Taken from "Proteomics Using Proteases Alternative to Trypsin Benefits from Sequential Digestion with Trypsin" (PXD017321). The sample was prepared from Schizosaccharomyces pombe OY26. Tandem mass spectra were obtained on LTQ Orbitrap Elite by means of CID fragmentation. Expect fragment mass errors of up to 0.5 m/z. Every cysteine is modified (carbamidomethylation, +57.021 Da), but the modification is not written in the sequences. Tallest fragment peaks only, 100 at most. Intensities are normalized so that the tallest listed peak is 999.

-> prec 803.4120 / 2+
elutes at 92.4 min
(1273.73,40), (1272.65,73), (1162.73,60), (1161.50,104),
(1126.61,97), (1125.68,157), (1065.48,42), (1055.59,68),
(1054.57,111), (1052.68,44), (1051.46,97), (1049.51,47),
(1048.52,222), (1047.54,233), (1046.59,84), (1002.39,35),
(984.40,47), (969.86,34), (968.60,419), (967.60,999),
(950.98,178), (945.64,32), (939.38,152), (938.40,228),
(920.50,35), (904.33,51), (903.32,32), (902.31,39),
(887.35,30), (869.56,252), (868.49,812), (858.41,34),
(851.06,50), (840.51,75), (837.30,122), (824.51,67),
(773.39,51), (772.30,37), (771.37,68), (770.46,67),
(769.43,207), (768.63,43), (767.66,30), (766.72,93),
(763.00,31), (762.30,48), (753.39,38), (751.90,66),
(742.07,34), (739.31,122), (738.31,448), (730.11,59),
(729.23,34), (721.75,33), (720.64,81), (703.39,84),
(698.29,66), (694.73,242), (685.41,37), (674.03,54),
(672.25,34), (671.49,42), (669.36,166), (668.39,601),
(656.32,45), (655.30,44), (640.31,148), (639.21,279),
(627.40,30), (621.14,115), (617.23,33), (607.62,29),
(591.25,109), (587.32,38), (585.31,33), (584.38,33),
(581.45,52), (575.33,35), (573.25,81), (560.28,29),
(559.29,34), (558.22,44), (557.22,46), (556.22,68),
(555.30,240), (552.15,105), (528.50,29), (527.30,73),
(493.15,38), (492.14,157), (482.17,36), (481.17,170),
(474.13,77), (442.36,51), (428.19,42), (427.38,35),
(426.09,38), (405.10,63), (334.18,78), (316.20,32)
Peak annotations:
y3: 334.18
y4: 481.17
y5: 552.15
y6: 639.21
y7: 738.31
y8: 837.30
y9: 938.40
y10: 1051.46
b4: 442.36
b5: 555.30
b6: 668.39
b7: 769.43
b8: 868.49
b9: 967.60
b10: 1054.57
b11: 1125.68
b12: 1272.65
y6-H2O: 621.14
a5: 527.30
a8: 840.51
y4 13C: 482.17
b5 13C: 556.22
y6 13C: 640.31
b6 13C: 669.36
y7 13C: 739.31
b7 13C: 770.46
b8 13C: 869.56
y9 13C: 939.38
b9 13C: 968.60
b10 13C: 1055.59
b11 13C: 1126.61
b12 13C: 1273.73
Likeliest peptide: GRDLIITVVSAM(+15.99)GEE (0.99)
Modified residues: oxidation on M12
Chemical formula: C67H116N18O25S
Bonds covered: 9 of 14
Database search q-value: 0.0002
Source protein: Eukaryotic translation initiation factor 5A-1 (tif51a, P56289)
Taxon: Schizosaccharomyces pombe
Neutral mass: 1604.809 Da